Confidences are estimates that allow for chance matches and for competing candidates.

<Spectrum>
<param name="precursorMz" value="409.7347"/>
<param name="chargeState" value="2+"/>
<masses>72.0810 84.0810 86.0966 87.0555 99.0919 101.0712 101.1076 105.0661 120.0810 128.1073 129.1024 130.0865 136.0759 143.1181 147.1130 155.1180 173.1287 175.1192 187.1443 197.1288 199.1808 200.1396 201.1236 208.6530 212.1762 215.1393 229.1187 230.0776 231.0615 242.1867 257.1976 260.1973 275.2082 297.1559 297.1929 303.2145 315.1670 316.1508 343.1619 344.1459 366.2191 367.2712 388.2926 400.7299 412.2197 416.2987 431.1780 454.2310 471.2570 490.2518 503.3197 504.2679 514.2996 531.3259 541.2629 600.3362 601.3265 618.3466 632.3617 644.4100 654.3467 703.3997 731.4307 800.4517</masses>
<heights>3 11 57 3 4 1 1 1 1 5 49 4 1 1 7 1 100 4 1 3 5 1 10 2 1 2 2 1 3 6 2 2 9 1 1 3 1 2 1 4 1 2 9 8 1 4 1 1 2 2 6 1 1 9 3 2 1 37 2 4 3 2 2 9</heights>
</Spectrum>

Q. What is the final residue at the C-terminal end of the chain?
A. It is lysine (K).

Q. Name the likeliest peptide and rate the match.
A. SLDN(deam)LKK (confidence 99%)

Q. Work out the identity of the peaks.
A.
84.0810,imm K-NH3
86.0966,imm L/I
101.1076,imm K
129.1024,y1-H2O
130.0865,y1-NH3
147.1130,y1
173.1287,a2
201.1236,b2
229.1187,int. LD
231.0615,int. DN(deam)
242.1867,int. LK
257.1976,y2-H2O
275.2082,y2
316.1508,b3
344.1459,int. LDN(deam)
366.2191,y6++
388.2926,y3
400.7299,parent-H2O++
431.1780,b4
503.3197,y4
600.3362,y5-H2O
618.3466,y5
654.3467,b6-H2O
731.4307,y6

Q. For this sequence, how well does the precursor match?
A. Since the calculated m/z is 409.7345, the error works out to +0.4 ppm.

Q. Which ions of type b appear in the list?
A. b2, b3 and b4.

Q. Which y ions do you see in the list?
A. y1, y2, y3, y4, y5 and y6.